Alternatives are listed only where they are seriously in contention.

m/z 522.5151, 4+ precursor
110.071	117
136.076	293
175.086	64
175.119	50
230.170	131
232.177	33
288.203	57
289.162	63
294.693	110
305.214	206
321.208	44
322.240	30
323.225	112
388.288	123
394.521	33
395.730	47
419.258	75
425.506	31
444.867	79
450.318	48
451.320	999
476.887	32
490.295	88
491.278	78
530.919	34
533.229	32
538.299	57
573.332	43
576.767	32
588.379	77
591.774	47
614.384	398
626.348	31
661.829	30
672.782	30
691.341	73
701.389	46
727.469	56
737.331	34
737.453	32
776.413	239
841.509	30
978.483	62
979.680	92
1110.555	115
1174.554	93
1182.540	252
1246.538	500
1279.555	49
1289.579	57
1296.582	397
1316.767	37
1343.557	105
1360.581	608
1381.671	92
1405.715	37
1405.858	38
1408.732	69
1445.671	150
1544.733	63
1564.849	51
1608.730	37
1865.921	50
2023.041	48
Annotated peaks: 136.08 [Y immonium], 305.21 [tag ion], 419.26 [b1], 451.32 [y1], 490.30 [b2], 573.33 [b3-64], 614.38 [y2], 661.83 [y8^2], 701.39 [b4-64], 727.47 [y3], 841.51 [y4], 1182.54 [b8-64], 1246.54 [b8], 1296.58 [b9-64], 1343.56 [b9-17], 1360.58 [b9]
Leading candidate: (tmtpro)-NAM(ox)QIQSDNLYK(tmtpro) plus a calcium ion in place of two protons (+37.947 Da), site not determined (strong)
Organism: Mus musculus
Precursor neutral mass: 2086.031 Da

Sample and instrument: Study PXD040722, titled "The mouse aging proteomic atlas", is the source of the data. The material is from Mus musculus. Sample details: strain: C57BL/6J; genotype: wild type; mixed in run: ages 6, 15, 24 and 30 months. enzyme=trypsin. MS/MS acquired on Orbitrap Fusion Lumos.